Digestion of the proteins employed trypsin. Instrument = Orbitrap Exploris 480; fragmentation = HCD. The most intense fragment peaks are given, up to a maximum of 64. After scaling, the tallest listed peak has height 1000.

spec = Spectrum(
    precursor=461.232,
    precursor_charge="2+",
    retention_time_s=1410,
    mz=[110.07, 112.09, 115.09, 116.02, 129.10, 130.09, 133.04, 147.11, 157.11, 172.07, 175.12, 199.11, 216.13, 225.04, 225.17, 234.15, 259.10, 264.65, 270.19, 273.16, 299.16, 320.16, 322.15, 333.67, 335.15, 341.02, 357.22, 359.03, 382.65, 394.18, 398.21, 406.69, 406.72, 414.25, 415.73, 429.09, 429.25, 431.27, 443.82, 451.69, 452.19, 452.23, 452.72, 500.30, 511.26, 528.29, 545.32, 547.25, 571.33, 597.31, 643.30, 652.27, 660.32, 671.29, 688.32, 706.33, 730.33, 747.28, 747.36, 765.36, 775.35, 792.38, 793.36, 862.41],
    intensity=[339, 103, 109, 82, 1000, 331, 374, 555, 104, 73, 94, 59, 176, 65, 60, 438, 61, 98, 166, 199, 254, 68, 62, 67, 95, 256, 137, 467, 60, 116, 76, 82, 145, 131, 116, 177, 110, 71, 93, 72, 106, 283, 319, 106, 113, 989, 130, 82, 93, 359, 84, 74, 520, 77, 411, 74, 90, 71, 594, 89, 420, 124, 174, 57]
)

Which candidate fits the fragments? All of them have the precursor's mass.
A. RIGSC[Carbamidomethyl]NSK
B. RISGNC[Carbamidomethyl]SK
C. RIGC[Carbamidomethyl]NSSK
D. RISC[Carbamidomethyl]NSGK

Result: B, RISGNC[Carbamidomethyl]SK. b and y ions matched: 8 for A, 12 for B, 7 for C and 6 for D.

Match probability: 0.99
Peak assignments:
R-NH3 immonium	112.09
y1-H2O	129.10
y1-NH3	130.09
C(cam) immonium	133.04
y1	147.11
internal-GN	172.07
y2-H2O	216.13
y2	234.15
internal-SGN	259.10
b5++	264.65
b2	270.19
b3	357.22
y3	394.18
b4	414.25
parent-H2O++	452.23
parent-NH3++	452.72
a5	500.30
b5-NH3	511.26
b5	528.29
y6	652.27
a6	660.32
b6-NH3	671.29
b6	688.32
a7	747.36
y7	765.36
b7	775.35